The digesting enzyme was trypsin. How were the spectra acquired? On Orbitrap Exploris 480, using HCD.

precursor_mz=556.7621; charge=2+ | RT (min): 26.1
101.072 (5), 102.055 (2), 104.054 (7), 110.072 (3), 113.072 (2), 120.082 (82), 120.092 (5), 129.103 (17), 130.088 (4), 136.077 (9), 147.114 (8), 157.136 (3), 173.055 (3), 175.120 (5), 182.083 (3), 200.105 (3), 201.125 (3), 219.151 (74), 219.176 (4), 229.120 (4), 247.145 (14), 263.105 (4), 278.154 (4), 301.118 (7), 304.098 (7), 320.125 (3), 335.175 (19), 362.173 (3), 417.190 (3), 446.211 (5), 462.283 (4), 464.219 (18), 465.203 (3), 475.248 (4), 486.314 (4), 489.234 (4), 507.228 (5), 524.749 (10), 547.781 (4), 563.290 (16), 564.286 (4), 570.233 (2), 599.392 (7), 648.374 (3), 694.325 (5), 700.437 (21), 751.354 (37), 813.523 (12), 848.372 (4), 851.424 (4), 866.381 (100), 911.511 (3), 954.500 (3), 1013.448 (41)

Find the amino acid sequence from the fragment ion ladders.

Precursor m/z 556.7621, charge 2+, neutral mass 1111.510 Da.

y ladder from the C-terminus, baseline water + proton = 19.018:
y1 147.114: +128.096 = K
y2 278.154: +131.040 = M
y3 335.175: +57.021 = G
y4 464.219: +129.044 = E
y5 563.290: +99.071 = V
y6 694.325: +131.035 = M
y7 751.354: +57.029 = G
y8 866.381: +115.027 = D
y9 1013.448: +147.067 = F
Between the last y ion and the whole peptide (MH+): 99.07 = V

b series from the N-terminal end, starting value H+ (1.007):
b2 247.145: +246.138 = a mass that would fit F + V
b3 362.173: +115.028 = D

The matched sequence, VFDGMVEGMK, has a theoretical mass of 1111.504 Da.

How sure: 99%
Peak assignments:
* 866.38 = y8
* 120.08 = Imm-F
* 219.15 = a2
* 1013.45 = y9
* 751.35 = y7
* 335.18 = y3
* 464.22 = y4
* 129.10 = y1-H2O
* 563.29 = y5
* 247.15 = b2
* 147.11 = y1
* 304.10 = int(DGM)
* 104.05 = Imm-M
* 694.33 = y6
* 446.21 = y4-H2O
* 507.23 = y9^2+
* 848.37 = y8-H2O
* 229.12 = int(VE)
* 130.09 = y1-NH3
* 263.11 = int(FD)
* 278.15 = y2
* 201.13 = int(VE-CO)
* 173.06 = int(DG)
* 320.13 = int(FDG)
* 362.17 = b3
* 102.06 = Imm-E